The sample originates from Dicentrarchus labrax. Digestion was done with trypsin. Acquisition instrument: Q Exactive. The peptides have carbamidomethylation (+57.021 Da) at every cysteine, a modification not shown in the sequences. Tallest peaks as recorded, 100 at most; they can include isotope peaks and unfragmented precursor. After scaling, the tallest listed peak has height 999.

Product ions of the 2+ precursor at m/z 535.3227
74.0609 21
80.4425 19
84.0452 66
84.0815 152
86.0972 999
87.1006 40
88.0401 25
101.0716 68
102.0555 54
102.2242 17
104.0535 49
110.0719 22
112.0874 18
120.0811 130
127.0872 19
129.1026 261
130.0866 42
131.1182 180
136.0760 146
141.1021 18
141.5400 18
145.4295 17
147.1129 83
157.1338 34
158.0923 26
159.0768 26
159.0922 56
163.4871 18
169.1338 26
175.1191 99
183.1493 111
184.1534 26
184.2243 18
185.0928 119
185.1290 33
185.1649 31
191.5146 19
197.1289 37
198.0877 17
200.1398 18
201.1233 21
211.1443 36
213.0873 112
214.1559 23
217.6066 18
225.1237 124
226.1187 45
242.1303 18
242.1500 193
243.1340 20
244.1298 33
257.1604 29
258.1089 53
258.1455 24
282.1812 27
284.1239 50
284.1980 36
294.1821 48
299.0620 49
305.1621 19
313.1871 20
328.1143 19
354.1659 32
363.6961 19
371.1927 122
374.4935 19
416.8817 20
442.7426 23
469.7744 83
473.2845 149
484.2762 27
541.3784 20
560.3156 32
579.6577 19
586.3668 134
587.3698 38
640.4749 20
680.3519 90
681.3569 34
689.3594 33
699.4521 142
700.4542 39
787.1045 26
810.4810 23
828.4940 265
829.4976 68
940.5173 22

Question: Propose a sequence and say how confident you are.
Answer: IQEILAQVR
Certainty: 99%

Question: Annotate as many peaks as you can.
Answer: 84.0452 imm. E-H2O, 86.0972 imm. L/I, 87.1006 imm. L/I iso1, 101.0716 imm. Q, 102.0555 imm. E, 112.0874 imm. R-NH3, 157.1338 int(LA-CO), 158.0923 y(1)-NH3, 175.1191 y(1), 185.1290 int(LA), 214.1559 a(2), 225.1237 b(2)-NH3, 242.1500 b(2), 243.1340 int(EI), 257.1604 y(2)-NH3, 258.1089 int(QE), 313.1871 int(LAQ), 354.1659 b(3)-NH3, 371.1927 b(3), 469.7744 y(8)-H2O++, 473.2845 y(4), 484.2762 b(4), 586.3668 y(5), 587.3698 y(5) iso1, 699.4521 y(6), 700.4542 y(6) iso1, 810.4810 y(7)-H2O, 828.4940 y(7), 829.4976 y(7) iso1

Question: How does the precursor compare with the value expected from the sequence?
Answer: The m/z calculates to 535.3218, so the error is +1.6 ppm.

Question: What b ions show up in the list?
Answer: b2, b3 and b4.